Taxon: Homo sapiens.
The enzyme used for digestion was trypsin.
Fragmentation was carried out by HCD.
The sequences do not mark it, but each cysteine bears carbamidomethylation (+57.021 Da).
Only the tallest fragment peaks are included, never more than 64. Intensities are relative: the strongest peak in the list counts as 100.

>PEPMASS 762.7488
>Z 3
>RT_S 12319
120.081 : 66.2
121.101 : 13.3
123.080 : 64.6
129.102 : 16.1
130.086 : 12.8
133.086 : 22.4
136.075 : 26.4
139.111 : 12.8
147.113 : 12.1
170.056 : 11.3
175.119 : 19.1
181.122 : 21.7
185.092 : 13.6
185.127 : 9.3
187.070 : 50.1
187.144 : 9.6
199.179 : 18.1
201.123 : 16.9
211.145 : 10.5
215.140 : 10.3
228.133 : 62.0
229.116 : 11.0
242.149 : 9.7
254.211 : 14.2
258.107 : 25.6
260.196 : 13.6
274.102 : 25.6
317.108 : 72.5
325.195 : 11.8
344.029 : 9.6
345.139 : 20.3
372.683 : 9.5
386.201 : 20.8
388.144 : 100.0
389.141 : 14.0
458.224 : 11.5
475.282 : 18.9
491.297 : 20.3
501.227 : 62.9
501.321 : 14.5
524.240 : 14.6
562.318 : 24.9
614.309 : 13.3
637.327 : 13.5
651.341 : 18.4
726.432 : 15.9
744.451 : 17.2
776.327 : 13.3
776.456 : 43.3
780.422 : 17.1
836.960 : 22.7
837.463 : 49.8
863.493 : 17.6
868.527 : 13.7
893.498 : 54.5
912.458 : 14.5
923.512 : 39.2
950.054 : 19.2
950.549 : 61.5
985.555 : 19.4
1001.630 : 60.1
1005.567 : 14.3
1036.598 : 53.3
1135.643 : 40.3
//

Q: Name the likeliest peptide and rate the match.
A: [Carbamyl]-SGEALLLDTAHVLFTLSSQIK
Estimated probability: 0.99
Alternatives: nothing close

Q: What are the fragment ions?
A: immonium F at 120.081; y1-H2O at 129.102; y1-NH3 at 130.086; y1 at 147.113; b2-H2O at 170.056; internal AL at 185.127; internal GE at 187.070; internal TL-CO at 187.144; internal LS at 201.123; internal TL at 215.140; internal LD at 229.116; internal QI at 242.149; internal GEA at 258.107; y2 at 260.196; b3 at 317.108; b4 at 388.144; y4 at 475.282; b5 at 501.227; y5 at 562.318; b6 at 614.309; y7 at 776.456; y14++ at 780.422; y15++ at 836.960; y16++ at 893.498; y8 at 923.512; y17++ at 950.054; y18++ at 985.555; y9 at 1036.598

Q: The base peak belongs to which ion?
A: The annotation at m/z 388.144 is b4, which stands for the first 4 residues (SGEA), charge 1+.

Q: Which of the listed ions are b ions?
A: b3, b4, b5 and b6.

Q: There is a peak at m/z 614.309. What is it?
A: For m/z 614.309, the assignment is b6: the first 6 residues (SGEALL), charge 1+.